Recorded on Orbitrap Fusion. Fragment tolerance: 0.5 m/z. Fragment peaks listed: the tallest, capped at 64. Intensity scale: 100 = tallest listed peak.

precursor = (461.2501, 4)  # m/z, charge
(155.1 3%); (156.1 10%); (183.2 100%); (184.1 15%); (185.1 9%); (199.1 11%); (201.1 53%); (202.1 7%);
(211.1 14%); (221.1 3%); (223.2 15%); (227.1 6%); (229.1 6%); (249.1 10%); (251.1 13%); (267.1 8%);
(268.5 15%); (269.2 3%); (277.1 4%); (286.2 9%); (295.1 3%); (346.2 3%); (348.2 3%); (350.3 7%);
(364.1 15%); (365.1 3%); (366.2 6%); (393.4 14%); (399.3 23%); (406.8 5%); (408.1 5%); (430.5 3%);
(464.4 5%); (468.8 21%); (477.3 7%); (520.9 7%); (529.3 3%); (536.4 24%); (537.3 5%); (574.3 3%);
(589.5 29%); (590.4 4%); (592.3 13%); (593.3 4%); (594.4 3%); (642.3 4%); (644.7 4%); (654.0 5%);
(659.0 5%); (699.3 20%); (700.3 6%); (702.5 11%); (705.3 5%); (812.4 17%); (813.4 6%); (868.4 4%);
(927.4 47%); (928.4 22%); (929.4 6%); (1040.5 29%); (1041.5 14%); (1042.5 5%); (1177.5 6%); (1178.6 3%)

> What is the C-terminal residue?
R, that is, arginine.

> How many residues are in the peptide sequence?
15 amino acid residues.

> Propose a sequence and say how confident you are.
EVPIPEHIDIYHLTR[Label:13C(6)15N(4)]
P(correct): 99%

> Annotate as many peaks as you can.
185.1: y1 | 286.2: y2 | 399.3: y3 | 536.4: y4 | 699.3: y5 | 350.3: y5++ | 812.4: y6 | 406.8: y6++ | 927.4: y7 | 464.4: y7++ | 1040.5: y8 | 520.9: y8++ | 1177.5: y9 | 589.5: y9++ | 702.5: y11++ | 468.8: y11+++ | 229.1: b2 | 211.1: b2-H2O | 201.1: a2 | 393.4: y9+++ or b7-NH3++ | 537.3: y4 13C | 700.3: y5 13C | 813.4: y6 13C | 928.4: y7 13C | 1041.5: y8 13C | 1178.6: y9 13C